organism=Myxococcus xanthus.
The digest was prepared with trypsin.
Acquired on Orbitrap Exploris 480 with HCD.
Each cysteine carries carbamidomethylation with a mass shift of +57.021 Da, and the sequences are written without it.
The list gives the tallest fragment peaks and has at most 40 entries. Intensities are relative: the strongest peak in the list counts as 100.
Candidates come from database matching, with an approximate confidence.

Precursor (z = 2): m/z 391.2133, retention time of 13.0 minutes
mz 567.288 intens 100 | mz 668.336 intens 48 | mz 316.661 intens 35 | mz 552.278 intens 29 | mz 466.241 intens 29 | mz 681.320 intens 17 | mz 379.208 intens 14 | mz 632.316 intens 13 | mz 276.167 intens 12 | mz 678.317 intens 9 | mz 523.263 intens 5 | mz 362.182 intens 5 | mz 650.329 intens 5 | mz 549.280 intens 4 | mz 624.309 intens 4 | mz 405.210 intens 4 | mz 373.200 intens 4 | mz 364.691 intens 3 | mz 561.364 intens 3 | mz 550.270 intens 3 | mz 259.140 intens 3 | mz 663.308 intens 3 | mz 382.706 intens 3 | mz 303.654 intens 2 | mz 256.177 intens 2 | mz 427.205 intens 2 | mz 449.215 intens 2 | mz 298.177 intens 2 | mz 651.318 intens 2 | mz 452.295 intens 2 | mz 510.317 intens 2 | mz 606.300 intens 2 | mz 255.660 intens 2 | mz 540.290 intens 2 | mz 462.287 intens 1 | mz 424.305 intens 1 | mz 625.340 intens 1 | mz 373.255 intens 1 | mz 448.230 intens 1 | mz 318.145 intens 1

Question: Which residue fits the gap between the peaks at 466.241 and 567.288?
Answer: The match is threonine (T): gap 101.047, residue mass 101.048.

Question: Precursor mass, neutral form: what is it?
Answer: First m/z − 1.00728, then × 2: 780.412 Da.

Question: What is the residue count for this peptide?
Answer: Its length is 7 residues.

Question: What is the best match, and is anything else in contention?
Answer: LTTSFGR
Conf.: 0.99

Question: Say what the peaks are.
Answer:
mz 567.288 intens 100 [y5] | mz 668.336 intens 48 [y6] | mz 316.661 intens 35 [none] | mz 552.278 intens 29 [none] | mz 466.241 intens 29 [y4] | mz 681.320 intens 17 [none] | mz 379.208 intens 14 [y3] | mz 632.316 intens 13 [none] | mz 276.167 intens 12 [none] | mz 678.317 intens 9 [none] | mz 523.263 intens 5 [none] | mz 362.182 intens 5 [y3-17] | mz 650.329 intens 5 [y6-18] | mz 549.280 intens 4 [y5-18] | mz 624.309 intens 4 [none] | mz 405.210 intens 4 [none] | mz 373.200 intens 4 [none] | mz 364.691 intens 3 [none] | mz 561.364 intens 3 [none] | mz 550.270 intens 3 [y5-17] | mz 259.140 intens 3 [none] | mz 663.308 intens 3 [none] | mz 382.706 intens 3 [p-17^2+] | mz 303.654 intens 2 [none] | mz 256.177 intens 2 [none] | mz 427.205 intens 2 [none] | mz 449.215 intens 2 [y4-17] | mz 298.177 intens 2 [b3-18] | mz 651.318 intens 2 [y6-17] | mz 452.295 intens 2 [none] | mz 510.317 intens 2 [none] | mz 606.300 intens 2 [none] | mz 255.660 intens 2 [none] | mz 540.290 intens 2 [none] | mz 462.287 intens 1 [none] | mz 424.305 intens 1 [none] | mz 625.340 intens 1 [none] | mz 373.255 intens 1 [none] | mz 448.230 intens 1 [y4-18] | mz 318.145 intens 1 [none]
Further peaks fit a co-eluting peptide: RVPVPDHVVR/3 at m/z 391.90, with b2 256.177, y3 373.255, b4 452.295, y4 510.317, y5 625.340